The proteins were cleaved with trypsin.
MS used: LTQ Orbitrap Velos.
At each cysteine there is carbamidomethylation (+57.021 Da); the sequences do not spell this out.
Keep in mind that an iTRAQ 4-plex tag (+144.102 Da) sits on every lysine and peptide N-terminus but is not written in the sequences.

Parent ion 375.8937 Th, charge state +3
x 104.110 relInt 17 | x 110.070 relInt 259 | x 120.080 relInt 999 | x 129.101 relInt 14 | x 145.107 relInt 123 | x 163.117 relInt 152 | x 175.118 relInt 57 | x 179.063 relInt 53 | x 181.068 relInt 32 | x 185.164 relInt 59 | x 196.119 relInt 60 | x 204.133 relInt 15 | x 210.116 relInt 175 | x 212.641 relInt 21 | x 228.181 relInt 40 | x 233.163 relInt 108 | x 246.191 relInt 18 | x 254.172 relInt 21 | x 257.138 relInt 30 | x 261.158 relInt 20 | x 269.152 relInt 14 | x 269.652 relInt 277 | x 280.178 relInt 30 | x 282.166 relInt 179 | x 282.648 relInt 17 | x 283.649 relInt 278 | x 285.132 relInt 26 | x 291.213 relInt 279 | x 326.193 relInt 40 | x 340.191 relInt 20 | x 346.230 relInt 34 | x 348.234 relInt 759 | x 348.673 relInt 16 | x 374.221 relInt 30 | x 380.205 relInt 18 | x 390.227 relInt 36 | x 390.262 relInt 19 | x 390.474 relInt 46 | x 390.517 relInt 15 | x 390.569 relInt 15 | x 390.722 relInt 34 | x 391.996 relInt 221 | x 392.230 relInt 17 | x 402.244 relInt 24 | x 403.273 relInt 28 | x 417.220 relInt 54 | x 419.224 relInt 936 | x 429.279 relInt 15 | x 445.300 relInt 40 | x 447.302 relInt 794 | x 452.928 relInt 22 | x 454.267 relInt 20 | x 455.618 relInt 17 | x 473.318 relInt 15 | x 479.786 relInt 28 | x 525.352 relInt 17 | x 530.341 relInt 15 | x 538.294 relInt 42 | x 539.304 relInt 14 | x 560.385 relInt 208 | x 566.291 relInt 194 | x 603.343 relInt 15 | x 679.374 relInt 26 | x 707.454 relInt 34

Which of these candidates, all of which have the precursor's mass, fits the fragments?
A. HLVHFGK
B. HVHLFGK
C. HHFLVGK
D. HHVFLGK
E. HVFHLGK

The answer is C, HHFLVGK. The number of matched b and y ions is 3 for A, 3 for B, 12 for C, 6 for D and 3 for E.

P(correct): 0.90
Matched peaks: imm F at 120.080; b2 at 419.224; y3 at 447.302; y2 at 348.234; y1 at 291.213; b3²⁺ at 283.649; imm H at 110.070; y4 at 560.385; b3 at 566.291; b1 at 282.166; b2²⁺ at 210.116; tag ion at 145.107; internal-FL-CO at 233.163; a3 at 538.294; y5 at 707.454; internal-HF-CO at 257.138; b4 at 679.374; internal-HF at 285.132; a1 at 254.172; b4²⁺ at 340.191; internal-FL at 261.158; a3 13C at 539.304